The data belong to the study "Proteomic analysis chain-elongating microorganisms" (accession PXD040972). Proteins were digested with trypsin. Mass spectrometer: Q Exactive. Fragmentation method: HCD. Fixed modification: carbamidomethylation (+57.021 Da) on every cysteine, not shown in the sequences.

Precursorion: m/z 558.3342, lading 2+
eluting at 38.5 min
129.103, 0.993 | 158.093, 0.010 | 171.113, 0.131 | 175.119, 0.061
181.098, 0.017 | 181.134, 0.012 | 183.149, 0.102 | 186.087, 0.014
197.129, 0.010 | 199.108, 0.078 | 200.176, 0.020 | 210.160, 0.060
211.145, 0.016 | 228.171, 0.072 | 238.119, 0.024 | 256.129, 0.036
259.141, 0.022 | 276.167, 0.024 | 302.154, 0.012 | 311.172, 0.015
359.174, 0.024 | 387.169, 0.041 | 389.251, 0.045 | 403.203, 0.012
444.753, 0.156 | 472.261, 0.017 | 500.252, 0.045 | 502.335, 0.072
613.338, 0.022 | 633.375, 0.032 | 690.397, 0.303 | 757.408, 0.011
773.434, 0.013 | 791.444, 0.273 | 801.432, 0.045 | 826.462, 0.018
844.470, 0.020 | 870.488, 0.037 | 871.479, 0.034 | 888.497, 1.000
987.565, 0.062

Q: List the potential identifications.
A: KVPTGMLITR (confidence 99%)

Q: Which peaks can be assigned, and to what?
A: 888.50 -> y8+; 690.40 -> y6+; 791.44 -> y7+; 444.75 -> y8++; 171.11 -> internal PT-CO; 199.11 -> internal PT; 502.34 -> y4+; 228.17 -> b2+; 987.57 -> y9+; 175.12 -> y1+; 210.16 -> b2-H2O+; 500.25 -> internal PTGML; 389.25 -> y3+; 387.17 -> internal PTGM; 870.49 -> y8-H2O+; 256.13 -> internal PTG; 871.48 -> y8-NH3+; 633.38 -> y5+; 276.17 -> y2+; 238.12 -> internal PTG-H2O; 613.34 -> internal PTGMLI; 259.14 -> y2-NH3+; 200.18 -> a2+; 181.10 -> internal PT-H2O; 211.15 -> b2-NH3+; 773.43 -> y7-H2O+; 403.20 -> internal TGML; 302.15 -> internal GML; 158.09 -> y1-NH3+; 197.13 -> internal VP